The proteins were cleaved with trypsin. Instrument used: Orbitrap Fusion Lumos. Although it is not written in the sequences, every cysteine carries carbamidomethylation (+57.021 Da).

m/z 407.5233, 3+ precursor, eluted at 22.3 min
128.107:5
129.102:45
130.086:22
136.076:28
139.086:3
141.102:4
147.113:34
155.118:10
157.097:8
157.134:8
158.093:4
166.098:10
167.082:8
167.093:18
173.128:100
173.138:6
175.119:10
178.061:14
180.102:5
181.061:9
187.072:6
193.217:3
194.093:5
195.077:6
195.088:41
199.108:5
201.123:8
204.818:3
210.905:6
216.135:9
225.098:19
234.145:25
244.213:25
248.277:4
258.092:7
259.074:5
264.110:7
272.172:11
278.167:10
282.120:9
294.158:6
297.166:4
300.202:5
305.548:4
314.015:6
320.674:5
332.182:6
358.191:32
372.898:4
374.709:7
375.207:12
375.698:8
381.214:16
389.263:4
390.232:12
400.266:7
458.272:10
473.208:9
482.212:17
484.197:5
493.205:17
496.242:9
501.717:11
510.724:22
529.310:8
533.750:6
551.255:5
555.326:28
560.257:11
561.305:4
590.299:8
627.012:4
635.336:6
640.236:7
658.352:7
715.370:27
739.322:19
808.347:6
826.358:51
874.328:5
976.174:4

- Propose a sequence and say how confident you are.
  TVGHSGGEDFSK
Confidence: confident

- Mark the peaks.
  - y1-H2O, 129.102
- y1-NH3, 130.086
- y1, 147.113
- a2, 173.128
- b2, 201.123
- y2-H2O, 216.135
- y2, 234.145
- int GHS-H2O, 264.110
- int GHS, 282.120
- int VGH, 294.158
- y3, 381.214
- y9-H2O++, 473.208
- y9++, 482.212
- y4, 496.242
- y10-H2O++, 501.717
- y10++, 510.724
- y11-H2O++, 551.255
- y11++, 560.257
- y7, 739.322
- y8-H2O, 808.347
- y8, 826.358

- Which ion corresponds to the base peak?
  The ion a2 accounts for m/z 173.128: the first 2 residues (TV), charge 1+, minus CO.

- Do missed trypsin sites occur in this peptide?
  There are none.

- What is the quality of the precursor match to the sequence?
  From the calculated m/z, 407.5229, an error of +0.9 ppm follows.